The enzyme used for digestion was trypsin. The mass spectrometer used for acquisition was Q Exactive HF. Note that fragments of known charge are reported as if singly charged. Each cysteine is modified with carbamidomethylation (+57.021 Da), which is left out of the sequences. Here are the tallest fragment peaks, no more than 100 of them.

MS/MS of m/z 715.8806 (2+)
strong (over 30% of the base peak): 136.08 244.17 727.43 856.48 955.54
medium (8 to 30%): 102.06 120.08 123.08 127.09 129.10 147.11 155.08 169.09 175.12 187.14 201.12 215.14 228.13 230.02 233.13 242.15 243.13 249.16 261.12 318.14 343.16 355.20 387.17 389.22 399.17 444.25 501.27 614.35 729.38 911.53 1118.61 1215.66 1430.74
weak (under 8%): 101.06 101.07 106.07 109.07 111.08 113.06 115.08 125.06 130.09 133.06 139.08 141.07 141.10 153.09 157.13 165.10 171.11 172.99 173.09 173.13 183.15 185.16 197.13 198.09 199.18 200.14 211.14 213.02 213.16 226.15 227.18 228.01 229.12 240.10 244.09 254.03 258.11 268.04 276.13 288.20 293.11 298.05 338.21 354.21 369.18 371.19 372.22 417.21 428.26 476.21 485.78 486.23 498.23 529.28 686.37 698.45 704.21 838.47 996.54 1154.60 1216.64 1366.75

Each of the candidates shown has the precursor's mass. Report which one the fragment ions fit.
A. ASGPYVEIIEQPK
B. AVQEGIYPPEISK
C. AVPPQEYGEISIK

Option A.

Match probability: 99%
Identified fragments: [(101.07, "immonium Q"), (102.06, "immonium E"), (129.10, "y1-H2O+"), (130.09, "y1-NH3+"), (136.08, "immonium Y"), (141.07, "b2-H2O+"), (147.11, "y1+"), (198.09, "b3-H2O+"), (226.15, "y2-H2O+"), (244.17, "y2+"), (318.14, "internal-GPY"), (354.21, "y3-H2O+"), (355.20, "y3-NH3+"), (371.19, "internal-IEQ"), (372.22, "y3+"), (417.21, "internal-GPYV"), (476.21, "b5+"), (501.27, "y4+"), (614.35, "y5+"), (727.43, "y6+"), (838.47, "y7-H2O+"), (856.48, "y7+"), (955.54, "y8+"), (1118.61, "y9+"), (1215.66, "y10+")]